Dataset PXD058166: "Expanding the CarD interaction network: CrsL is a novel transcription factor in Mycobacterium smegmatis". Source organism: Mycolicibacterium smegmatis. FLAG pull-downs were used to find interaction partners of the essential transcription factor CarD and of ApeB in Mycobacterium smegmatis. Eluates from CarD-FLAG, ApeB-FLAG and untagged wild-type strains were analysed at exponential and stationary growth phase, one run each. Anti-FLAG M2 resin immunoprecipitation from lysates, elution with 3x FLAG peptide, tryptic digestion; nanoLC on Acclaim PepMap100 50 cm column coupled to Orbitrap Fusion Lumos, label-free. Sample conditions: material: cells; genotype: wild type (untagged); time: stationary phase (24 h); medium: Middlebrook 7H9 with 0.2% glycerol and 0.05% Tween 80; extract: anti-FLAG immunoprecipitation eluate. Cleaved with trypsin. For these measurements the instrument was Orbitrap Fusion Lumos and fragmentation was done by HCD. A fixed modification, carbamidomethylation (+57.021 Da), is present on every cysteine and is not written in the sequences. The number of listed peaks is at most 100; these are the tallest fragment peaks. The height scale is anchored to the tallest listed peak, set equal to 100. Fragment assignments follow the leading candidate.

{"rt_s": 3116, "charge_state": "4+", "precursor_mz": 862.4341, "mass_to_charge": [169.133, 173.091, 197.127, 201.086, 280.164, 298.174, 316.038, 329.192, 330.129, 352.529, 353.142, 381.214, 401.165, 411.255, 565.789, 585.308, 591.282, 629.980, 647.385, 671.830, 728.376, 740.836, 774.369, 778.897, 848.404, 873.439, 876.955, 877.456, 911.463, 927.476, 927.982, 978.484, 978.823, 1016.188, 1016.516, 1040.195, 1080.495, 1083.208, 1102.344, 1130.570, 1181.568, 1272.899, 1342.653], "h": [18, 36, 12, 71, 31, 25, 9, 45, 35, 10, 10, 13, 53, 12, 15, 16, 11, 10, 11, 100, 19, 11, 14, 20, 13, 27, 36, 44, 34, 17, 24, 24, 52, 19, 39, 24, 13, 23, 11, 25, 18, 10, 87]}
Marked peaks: 329.19 (y3 +GPR) | 774.37 (y7) | 873.44 (y8 +V) | 1130.57 (y11 +GTV) | 565.79 (y11^2) | 1342.65 (y13 +PD) | 671.83 (y13^2) | 728.38 (y14^2 +L) | 778.90 (y15^2 +T) | 876.96 (y17^2 +PV) | 927.48 (y18^2 +T) | 911.46 (y25^3) | 978.48 (y27^3 +NS) | 1016.19 (y28^3 +I) | 201.09 (b2 +AE) | 330.13 (b3 +E) | 401.17 (b4 +A) | 740.84 (b13^2) | 173.09 (a2) | 169.13 (internal PV-CO) | 197.13 (internal PV) | 280.16 (internal TPV-H2O) | 298.17 (internal TPV) | 877.46 (y17^2 iso1) | 927.98 (y18^2 iso1) | 978.82 (y27^3 iso1) | 1016.52 (y28^3 iso1)
Assignment: AEEAINSGFFEREITPVTLPDGTVVSKDDGPR (0.90)
Mods: none; Calculated mass: 3445.7001 Da; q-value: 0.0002; From protein: Beta-ketoadipyl CoA thiolase (MSMEG_5273, A0R2Y1); Location: 201-232; Protein's organism: Mycolicibacterium smegmatis; Neutral mass: 3445.707 Da